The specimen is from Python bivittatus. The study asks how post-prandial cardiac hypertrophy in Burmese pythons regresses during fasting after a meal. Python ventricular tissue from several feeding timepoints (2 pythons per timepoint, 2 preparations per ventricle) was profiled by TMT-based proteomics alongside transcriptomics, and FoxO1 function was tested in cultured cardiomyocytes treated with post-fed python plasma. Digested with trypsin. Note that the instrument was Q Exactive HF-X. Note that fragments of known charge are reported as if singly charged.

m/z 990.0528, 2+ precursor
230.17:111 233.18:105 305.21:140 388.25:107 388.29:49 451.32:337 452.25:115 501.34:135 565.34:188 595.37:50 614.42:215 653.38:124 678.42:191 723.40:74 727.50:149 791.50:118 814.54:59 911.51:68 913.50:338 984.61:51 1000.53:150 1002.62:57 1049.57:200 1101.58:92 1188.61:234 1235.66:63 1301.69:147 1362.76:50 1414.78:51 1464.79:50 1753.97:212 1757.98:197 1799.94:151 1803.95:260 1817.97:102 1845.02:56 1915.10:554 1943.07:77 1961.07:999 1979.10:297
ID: (tmtpro)-M(ox)LIISTSPYSDK(tmtpro) - 0.99
Mods: a TMTpro tag on the N-terminus, oxidation on M1 and a TMTpro tag on K12; Precursor mass error: -1.6 ppm; Share of listed intensity explained: 47%; Neutral mass: 1978.091 Da
Ion assignments:
y5 913.50
y1 451.32
precursor 1979.10
y8 1188.61
b3-CH4SO 614.42
b3 678.42
b2 565.34
y6 1000.53
b4-CH4SO 727.50
y9 1301.69
tag ion 305.21
b2-CH4SO 501.34
y3 653.38
b4 791.50
b1 452.25
y7 1101.58
b5-CH4SO 814.54
b7-CH4SO 1002.62
y10 1414.78
b11-CH4SO 1464.79